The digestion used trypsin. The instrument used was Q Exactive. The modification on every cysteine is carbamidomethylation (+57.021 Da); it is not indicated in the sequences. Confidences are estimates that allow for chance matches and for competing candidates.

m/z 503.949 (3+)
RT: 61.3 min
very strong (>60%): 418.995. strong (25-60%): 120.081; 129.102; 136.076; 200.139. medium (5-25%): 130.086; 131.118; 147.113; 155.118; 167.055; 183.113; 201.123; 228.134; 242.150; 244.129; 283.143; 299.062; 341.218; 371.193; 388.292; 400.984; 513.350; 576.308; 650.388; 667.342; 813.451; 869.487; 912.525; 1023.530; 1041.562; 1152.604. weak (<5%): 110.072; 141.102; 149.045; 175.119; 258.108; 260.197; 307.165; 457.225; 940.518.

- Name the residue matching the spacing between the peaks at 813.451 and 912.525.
  Gap 99.074: valine (V), residue mass 99.068.

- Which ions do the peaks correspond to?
  * 147.113 = y(1) +K
* 260.197 = y(2) +L
* 388.292 = y(3) +K
* 650.388 = y(5) +FD
* 813.451 = y(6) +Y
* 912.525 = y(7) +V
* 1041.562 = y(8) +E
* 228.134 = b(2) +NL
* 341.218 = b(3) +L
* 129.102 = y(1)-H2O
* 130.086 = y(1)-NH3
* 1152.604 = y(9)-NH3
* 576.308 = y(9)-H2O++
* 200.139 = a(2)
* 242.150 = internal LQ
* 244.129 = internal DK
* 258.108 = internal QE
* 371.193 = internal LQE
* 120.081 = imm F
* 136.076 = imm Y

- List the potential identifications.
  NLLQEVYFDKLK
Probability: 99%

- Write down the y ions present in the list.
  y1, y2, y3, y5, y6, y7 and y8.

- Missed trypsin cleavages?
  1, located after K10.

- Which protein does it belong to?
  F-actin-capping protein subunit beta (CAALFM_C401950WA, Q5AMP9), residues 247 to 258.

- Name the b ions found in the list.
  b2 and b3.